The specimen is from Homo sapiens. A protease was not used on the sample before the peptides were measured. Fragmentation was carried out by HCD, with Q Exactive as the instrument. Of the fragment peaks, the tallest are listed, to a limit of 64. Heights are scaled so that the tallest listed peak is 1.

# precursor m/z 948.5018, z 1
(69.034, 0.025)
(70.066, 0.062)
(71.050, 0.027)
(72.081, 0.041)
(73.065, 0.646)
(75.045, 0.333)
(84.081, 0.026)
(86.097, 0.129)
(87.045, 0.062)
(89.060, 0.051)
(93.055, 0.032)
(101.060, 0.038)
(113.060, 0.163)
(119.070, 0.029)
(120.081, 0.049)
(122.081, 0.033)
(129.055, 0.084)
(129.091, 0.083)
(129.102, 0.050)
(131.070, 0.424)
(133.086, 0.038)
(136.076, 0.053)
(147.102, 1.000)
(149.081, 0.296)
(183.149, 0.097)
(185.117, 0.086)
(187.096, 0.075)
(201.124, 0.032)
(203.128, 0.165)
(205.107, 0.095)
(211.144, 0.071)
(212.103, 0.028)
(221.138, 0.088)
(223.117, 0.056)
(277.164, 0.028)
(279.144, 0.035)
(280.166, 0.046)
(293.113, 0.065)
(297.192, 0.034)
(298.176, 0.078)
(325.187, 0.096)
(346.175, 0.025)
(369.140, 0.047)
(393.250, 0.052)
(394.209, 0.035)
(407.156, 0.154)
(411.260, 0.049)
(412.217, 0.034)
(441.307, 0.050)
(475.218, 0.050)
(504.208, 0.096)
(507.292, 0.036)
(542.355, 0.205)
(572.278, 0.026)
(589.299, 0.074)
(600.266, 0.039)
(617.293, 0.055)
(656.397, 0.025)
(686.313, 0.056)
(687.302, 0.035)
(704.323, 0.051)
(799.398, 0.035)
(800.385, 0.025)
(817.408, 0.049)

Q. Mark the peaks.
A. 542.36 y5 | 656.40 y6 | 293.11 b2 | 407.16 b3 | 504.21 b4 | 617.29 b5 | 704.32 b6 | 817.41 b7 | 600.27 b5-17 | 686.31 b6-18 | 687.30 b6-17 | 799.40 b7-18 | 800.39 b7-17 | 589.30 a5 | 70.07 imm. P | 86.10 imm. L/I | 136.08 imm. Y

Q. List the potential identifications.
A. YENPISLL
Reliability: firm

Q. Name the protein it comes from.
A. Rhomboid domain-containing protein 2 (RHBDD2, Q6NTF9), residues 70 to 77.

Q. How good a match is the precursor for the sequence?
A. Taking 948.5037 as the calculated m/z, the error equals -2.0 ppm.